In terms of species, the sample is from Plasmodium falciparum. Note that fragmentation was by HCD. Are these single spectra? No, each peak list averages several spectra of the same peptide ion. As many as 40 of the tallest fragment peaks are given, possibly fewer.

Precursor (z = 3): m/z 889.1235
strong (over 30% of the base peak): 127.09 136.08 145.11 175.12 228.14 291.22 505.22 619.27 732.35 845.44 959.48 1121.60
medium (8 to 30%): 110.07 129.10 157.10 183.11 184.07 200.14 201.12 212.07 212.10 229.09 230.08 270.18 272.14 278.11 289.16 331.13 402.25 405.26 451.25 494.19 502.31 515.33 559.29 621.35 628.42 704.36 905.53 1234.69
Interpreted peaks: 136.08 (immonium Y) | 145.11 (whole tag) | 175.12 (y1) | 183.11 (IS-H2O internal) | 200.14 (NI-CO internal) | 201.12 (IS internal) | 228.14 (NI internal) | 229.09 (NN internal) | 230.08 (ND internal) | 272.14 (y2-NH3) | 278.11 (NY internal) | 289.16 (y2) | 331.13 (SEN internal) | 402.25 (y3) | 494.19 (SENY internal) | 505.22 (b3) | 515.33 (y4) | 619.27 (b4) | 628.42 (y5) | 704.36 (a5) | 732.35 (b5) | 845.44 (b6) | 905.53 (y7) | 959.48 (b7) | 1121.60 (y9) | 1234.69 (y10)
Best candidate: [iTRAQ4plex]-MNDNILNINNMISENYILINR - 0.99
Share of listed intensity explained: 71%
Backbone bonds with an ion: 13 of 20